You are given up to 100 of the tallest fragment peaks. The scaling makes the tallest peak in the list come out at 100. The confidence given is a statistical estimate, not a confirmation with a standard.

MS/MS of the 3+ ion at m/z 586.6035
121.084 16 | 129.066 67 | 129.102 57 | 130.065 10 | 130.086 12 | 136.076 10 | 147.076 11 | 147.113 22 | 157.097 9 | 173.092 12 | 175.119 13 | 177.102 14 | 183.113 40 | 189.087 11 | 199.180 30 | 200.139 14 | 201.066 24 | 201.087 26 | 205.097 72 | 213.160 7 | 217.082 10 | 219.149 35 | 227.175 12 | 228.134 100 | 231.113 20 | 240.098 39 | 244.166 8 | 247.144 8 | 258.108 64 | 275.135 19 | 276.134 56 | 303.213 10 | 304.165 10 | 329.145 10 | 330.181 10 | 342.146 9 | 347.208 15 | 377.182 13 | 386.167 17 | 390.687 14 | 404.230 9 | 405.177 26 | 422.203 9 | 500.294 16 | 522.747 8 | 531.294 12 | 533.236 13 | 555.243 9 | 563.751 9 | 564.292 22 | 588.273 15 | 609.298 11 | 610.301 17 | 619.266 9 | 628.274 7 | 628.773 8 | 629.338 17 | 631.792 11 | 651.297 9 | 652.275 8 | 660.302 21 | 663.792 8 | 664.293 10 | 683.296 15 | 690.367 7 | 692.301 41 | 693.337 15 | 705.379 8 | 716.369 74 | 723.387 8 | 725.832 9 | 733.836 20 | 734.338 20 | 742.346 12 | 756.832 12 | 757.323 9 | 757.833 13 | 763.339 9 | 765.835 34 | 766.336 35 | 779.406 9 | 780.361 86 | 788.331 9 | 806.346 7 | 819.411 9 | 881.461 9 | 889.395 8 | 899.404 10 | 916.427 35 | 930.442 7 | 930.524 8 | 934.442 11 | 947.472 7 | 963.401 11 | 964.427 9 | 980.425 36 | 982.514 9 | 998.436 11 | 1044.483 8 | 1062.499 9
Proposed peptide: AGVFGAEQW(+31.99)SENM(+15.99)RK, 90%
Mods: dioxidation on W9 and oxidation on M13 | Chemical formula: C74H112N22O26S | Monoisotopic mass: 1756.7839 Da | Precursor mass error: +2.7 ppm | Share of listed intensity explained: 59% | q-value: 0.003 | Source protein: Phenylacetate-coenzyme A ligase (Cthe_0615, A3DD21) | Organism: Acetivibrio thermocellus | Neutral mass: 1756.789 Da | Order taken from the database: A1-G2, N12-M13
Annotation:
* 129.066 = b2
* 129.102 = y1-H2O
* 130.086 = y1-NH3
* 147.113 = y1
* 200.139 = a3
* 228.134 = b3
* 240.098 = int GAE-H2O
* 258.108 = int GAE
* 276.134 = int FGA
* 303.213 = y2
* 304.165 = int GVF
* 329.145 = int AEQ
* 386.167 = int GAEQ
* 390.687 = y6++
* 405.177 = int FGAE
* 500.294 = y4-CH4SO
* 555.243 = y8-NH3++
* 563.751 = y8++
* 564.292 = y4
* 619.266 = y9-H2O++
* 628.274 = y9++
* 628.773 = y9++ 13C
* 629.338 = y5-CH4SO
* 631.792 = y10-CH4SO++
* 660.302 = y11-CH4SO++
* 663.792 = y10++
* 664.293 = y10++ 13C
* 683.296 = y11-H2O++
* 692.301 = y11++
* 693.337 = y5
* 716.369 = y6-CH4SO
* 733.836 = y12-CH4SO++
* 734.338 = y12-CH4SO++ 13C
* 742.346 = b8-H2O
* 756.832 = y12-H2O++
* 757.323 = y12-NH3++
* 763.339 = y6-NH3
* 765.835 = y12++
* 766.336 = y12++ 13C
* 780.361 = y6
* 806.346 = b14++
* 934.442 = y7-CH4SO
* 980.425 = y7-H2O
* 998.436 = y7
* 1062.499 = y8-CH4SO

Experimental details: Recorded for this sample: organism: SEM1b microbial consortium (Ruminiclostridium thermocellum, Coprothermobacter proteolyticus, Methanothermobacter thermautotrophicus and others); material: cells from culture; medium: spruce cellulose medium; time: 23 h. The proteins underwent trypsin digestion. Acquisition: HCD on Q Exactive.